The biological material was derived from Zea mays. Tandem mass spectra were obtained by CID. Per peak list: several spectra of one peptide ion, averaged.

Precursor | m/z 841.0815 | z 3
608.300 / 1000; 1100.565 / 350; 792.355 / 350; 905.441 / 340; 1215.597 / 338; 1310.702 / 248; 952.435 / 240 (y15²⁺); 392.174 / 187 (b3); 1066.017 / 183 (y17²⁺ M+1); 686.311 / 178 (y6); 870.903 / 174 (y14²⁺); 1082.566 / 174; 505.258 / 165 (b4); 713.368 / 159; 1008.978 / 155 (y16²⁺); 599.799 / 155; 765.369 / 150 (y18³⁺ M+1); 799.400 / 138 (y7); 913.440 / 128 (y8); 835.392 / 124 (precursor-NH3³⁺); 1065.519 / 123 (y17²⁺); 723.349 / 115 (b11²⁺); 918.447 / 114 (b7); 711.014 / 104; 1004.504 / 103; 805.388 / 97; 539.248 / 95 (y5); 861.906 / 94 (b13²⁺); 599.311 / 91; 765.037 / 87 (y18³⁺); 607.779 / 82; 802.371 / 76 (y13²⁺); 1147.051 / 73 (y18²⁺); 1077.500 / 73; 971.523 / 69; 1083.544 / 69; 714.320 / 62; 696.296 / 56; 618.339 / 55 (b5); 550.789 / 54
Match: DLYLLYHYLNHYNLFGSGYR (0.99)
Molecular formula: C121H165N29O31; Calculated mass: 2520.2226 Da; Order not fixed by the main ion series: D1-L2, Y8-H11, G16-R20